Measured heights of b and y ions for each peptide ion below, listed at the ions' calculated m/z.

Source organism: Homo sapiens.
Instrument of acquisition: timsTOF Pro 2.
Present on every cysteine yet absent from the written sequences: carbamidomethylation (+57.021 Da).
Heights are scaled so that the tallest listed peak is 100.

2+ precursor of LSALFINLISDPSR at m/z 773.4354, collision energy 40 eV
272.160,64 [b3]
359.204,100 [y3]
385.245,39 [b4]
474.231,35 [y4]
532.313,42 [b5]
561.263,85 [y5]
645.397,33 [b6]
674.347,92 [y6]
759.440,58 [b7]
787.431,49 [y7]
872.524,11 [b8]
901.474,82 [y8]
1014.558,68 [y9]
1161.626,20 [y10]
1187.667,33 [b11]
1432.779,27 [y13]

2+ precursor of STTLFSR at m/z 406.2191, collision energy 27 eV
262.151,38 [y2]
409.219,62 [y3]
522.303,63 [y4]
550.287,43 [b5]
623.351,100 [y5]

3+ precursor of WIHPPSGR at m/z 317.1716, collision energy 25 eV
257.143,33 [y5²⁺]
319.172,27 [y3]
416.225,100 [y4]
437.230,3 [b3]
513.278,80 [y5]
534.282,30 [b4]
650.337,16 [y6]

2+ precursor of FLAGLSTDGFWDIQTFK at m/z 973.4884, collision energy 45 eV
294.181,29 [y2]
332.197,34 [b3]
389.218,97 [b4]
395.229,35 [y3]
502.302,73 [b5]
523.287,32 [y4]
589.334,49 [b6]
636.372,70 [y5]
690.382,60 [b7]
751.398,100 [y6]
805.409,93 [b8]
937.478,54 [y7]
1009.499,20 [b10]
1084.546,12 [y8]
1141.568,30 [y9]
1195.578,28 [b11]
1256.595,13 [y10]
1357.642,26 [y11]
1444.674,47 [y12]
1685.817,39 [y15]

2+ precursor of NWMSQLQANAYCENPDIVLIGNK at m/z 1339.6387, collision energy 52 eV
431.261,64 [y4]
519.202,73 [b4]
544.345,84 [y5]
643.414,70 [y6]
647.261,100 [b5]
756.498,62 [y7]
760.345,88 [b6]
888.403,33 [b7]
959.440,48 [b8]
968.578,40 [y9]
1073.483,48 [b9]
1082.620,49 [y10]
1144.520,50 [b10]
1211.663,47 [y11]
1307.584,67 [b11]
1371.694,74 [y12]
1605.794,54 [y14]

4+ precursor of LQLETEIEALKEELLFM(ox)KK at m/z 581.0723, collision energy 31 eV
275.208,84 [y2]
422.243,89 [y3]
484.277,75 [b4]
569.312,80 [y4]
585.324,100 [b5]
591.334,47 [y9²⁺]
682.396,42 [y5]
683.394,78 [y11²⁺]
714.367,48 [b6]
747.915,74 [y12²⁺]
795.480,67 [y6]
804.457,46 [y13²⁺]
827.451,55 [b7]
919.503,57 [y15²⁺]
924.522,46 [y7]
956.494,47 [b8]
984.024,62 [y16²⁺]
1027.531,35 [b9]
1053.565,50 [y8]
1181.660,9 [y9]
1365.781,30 [y11]

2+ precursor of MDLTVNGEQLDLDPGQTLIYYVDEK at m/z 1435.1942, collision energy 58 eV
391.182,52 [y3]
461.206,76 [b4]
490.251,58 [y4]
560.275,55 [b5]
653.314,65 [y5]
674.318,49 [b6]
816.377,39 [y6]
860.382,33 [b8]
929.461,57 [y7]
988.440,38 [b9]
1329.635,100 [b12]
1425.726,43 [y12]
1444.662,40 [b13]

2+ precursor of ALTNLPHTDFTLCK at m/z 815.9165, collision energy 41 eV
286.176,55 [b3]
307.143,100 [y2]
400.219,58 [b4]
513.303,50 [b5]
521.275,50 [y4]
668.344,65 [y5]
747.415,18 [b7]
783.371,40 [y6]
884.418,26 [y7]
963.489,39 [b9]
1021.477,61 [y8]
1110.558,16 [b10]
1118.530,80 [y9]
1211.605,51 [b11]
1231.614,17 [y10]
1324.690,55 [b12]
1345.657,7 [y11]
1446.705,40 [y12]

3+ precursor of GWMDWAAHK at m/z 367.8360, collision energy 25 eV
355.209,58 [y3]
426.246,77 [y4]
429.700,100 [y7²⁺]
612.325,55 [y5]
727.352,44 [y6]

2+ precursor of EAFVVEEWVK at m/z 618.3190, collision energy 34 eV
246.181,52 [y2]
348.155,68 [b3]
432.261,34 [y3]
447.224,24 [b4]
561.303,37 [y4]
675.335,29 [b6]
690.346,74 [y5]
789.414,76 [y6]
888.483,100 [y7]
990.457,11 [b8]
1035.551,27 [y8]
1106.588,32 [y9]

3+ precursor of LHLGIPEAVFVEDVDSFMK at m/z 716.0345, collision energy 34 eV
251.150,5 [b2]
278.153,7 [y2]
363.678,16 [y6²⁺]
364.234,8 [b3]
380.721,11 [b7²⁺]
416.240,17 [b8²⁺]
421.256,14 [b4]
425.222,12 [y3]
465.774,8 [b9²⁺]
485.713,13 [y8²⁺]
512.254,8 [y4]
534.340,16 [b5]
535.247,9 [y9²⁺]
539.308,15 [b10²⁺]
588.842,11 [b11²⁺]
608.781,25 [y10²⁺]
627.281,38 [y5]
631.393,6 [b6]
653.364,10 [b12²⁺]
658.316,9 [y11²⁺]
710.877,10 [b13²⁺]
726.349,15 [y6]
760.411,11 [b14²⁺]
760.435,49 [b7]
806.882,16 [y14²⁺]
831.472,58 [b8]
841.376,37 [y7]
861.441,12 [b16²⁺]
930.541,100 [b9]
970.419,85 [y8]
1069.487,38 [y9]
1077.609,31 [b10]
1176.678,4 [b11]
1216.555,30 [y10]
1315.624,3 [y11]
1386.661,5 [y12]
1515.704,6 [y13]

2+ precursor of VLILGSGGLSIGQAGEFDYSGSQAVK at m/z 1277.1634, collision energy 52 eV
589.330,100 [y6]
640.403,43 [b7]
676.362,50 [y7]
697.424,58 [b8]
810.508,52 [b9]
897.540,41 [b10]
954.453,31 [y9]
1010.624,59 [b11]
1101.521,42 [y10]
1486.681,66 [y14]
1543.702,58 [y15]

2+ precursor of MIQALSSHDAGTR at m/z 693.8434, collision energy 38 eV
444.228,94 [b4]
743.343,91 [y7]
830.375,100 [y8]
1014.496,69 [y10]
1142.555,73 [y11]

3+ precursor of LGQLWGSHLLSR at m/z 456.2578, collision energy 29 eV
299.171,4 [b3]
356.709,32 [y6²⁺]
375.235,43 [y3]
385.219,36 [y7²⁺]
478.259,47 [y8²⁺]
488.319,41 [y4]
534.801,29 [y9²⁺]
598.830,58 [y10²⁺]
625.378,34 [y5]
627.341,60 [y11²⁺]
712.410,28 [y6]
769.432,100 [y7]
879.447,13 [b8]
955.511,91 [y8]
992.531,25 [b9]
1068.595,22 [y9]
1105.615,28 [b10]